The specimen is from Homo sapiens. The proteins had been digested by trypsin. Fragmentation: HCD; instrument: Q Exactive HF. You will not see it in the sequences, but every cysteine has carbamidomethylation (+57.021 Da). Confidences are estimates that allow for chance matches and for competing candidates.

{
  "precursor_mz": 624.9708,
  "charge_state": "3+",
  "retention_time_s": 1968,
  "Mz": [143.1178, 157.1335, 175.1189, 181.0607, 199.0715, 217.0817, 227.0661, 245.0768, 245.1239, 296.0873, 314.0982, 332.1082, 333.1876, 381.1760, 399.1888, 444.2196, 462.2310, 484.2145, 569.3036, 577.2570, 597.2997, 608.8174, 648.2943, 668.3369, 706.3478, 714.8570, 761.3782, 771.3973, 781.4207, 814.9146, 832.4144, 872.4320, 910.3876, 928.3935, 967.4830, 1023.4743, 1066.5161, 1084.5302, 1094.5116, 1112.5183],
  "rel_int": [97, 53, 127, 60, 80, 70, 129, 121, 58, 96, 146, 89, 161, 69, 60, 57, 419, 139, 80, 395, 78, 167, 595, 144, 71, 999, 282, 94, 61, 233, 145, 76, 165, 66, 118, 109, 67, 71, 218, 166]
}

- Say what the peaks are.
  175.1189  y1 +R
333.1876  y3 +AS
462.2310  y4 +E
577.2570  y5 +D
648.2943  y6 +A
761.3782  y7 +L
832.4144  y8 +A
608.8174  y11++ +RDL
714.8570  y13++ +PD
771.3973  y14++ +L
814.9146  y15++ +S
872.4320  y16++ +D
245.0768  b2 +ED
332.1082  b3 +S
928.3935  b8
1112.5183  b10 +LA
245.1239  y2-NH3
444.2196  y4-H2O
227.0661  b2-H2O
314.0982  b3-H2O
910.3876  b8-H2O
1023.4743  b9-H2O
1094.5116  b10-H2O
217.0817  a2
1084.5302  a10
484.2145  internal PDRD
597.2997  internal PDRDL
668.3369  internal PDRDLA

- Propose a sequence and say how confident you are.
  - EDSLPDRDLALADEASR, 99%

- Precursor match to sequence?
  With a calculated m/z of 624.9693, the error comes to +2.4 ppm.

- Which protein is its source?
  NAD-dependent protein deacylase sirtuin-6 (SIRT6, Q8N6T7), residues 189 to 205.

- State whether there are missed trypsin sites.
  Cleavage was missed after R7, for a total of 1.